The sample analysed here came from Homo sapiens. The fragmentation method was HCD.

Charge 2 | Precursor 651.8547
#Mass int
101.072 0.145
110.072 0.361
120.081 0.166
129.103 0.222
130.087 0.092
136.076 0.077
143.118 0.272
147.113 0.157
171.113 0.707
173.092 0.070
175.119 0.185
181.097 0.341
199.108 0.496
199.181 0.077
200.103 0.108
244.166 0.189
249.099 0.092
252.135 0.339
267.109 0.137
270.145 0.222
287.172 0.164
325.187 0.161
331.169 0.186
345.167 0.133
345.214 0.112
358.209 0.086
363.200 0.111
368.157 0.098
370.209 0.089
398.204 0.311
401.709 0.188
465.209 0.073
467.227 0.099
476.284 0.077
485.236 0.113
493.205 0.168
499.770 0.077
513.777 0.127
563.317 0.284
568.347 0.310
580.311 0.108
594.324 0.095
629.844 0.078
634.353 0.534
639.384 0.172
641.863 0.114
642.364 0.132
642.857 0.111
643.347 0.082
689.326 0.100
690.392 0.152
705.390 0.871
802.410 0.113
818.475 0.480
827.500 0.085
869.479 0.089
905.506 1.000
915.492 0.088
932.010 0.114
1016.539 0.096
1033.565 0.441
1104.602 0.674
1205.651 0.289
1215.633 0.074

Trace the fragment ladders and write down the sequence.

The precursor's neutral mass is 1301.695 Da, given m/z 651.8547 and charge 2+.

Here is the y series, read from the C-terminus and starting from water plus a proton (19.018):
y1 175.119: +156.101 = R
y3 363.200: +188.081 = a mass that would fit G + M, or S + T
y4 476.284: +113.084 = L/I
y5 563.317: +87.033 = S
y6 634.353: +71.036 = A
y7 705.390: +71.037 = A
y8 818.475: +113.085 = L/I
y9 905.506: +87.031 = S
y10 1033.565: +128.059 = Q
y11 1104.602: +71.037 = A
y12 1205.651: +101.049 = T
The whole peptide (MH+) lies 97.05 above the last y ion, matching P

The b ladder begins at 1.007 (a proton) and is read from the N-terminus:
b2 199.108: +198.101 = a mass that would fit P + T
b3 270.145: +71.037 = A
b4 398.204: +128.059 = Q
b5 485.236: +87.032 = S

Putting the steps together: PTAQSLAASL[188.081]R. This is not a full sequence. L stands for leucine or isoleucine, which have the same mass.

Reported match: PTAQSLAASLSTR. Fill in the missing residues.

- ST: calculated 188.080, observed 188.081
The peptide's calculated mass is 1301.694 Da.

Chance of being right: 99%
Fragment ions:
101.072	Q immonium
171.113	a2
173.092	internal-TA
175.119	y1
181.097	b2-H2O
199.108	b2
200.103	internal-AQ
252.135	b3-H2O
270.145	b3
363.200	y3
370.209	a4
398.204	b4
467.227	b5-H2O
476.284	y4
485.236	b5
563.317	y5
580.311	b6-H2O
594.324	y12-H2O^2
634.353	y6
643.347	parent-NH3^2
705.390	y7
818.475	y8
905.506	y9
1016.539	y10-NH3
1033.565	y10
1104.602	y11
1205.651	y12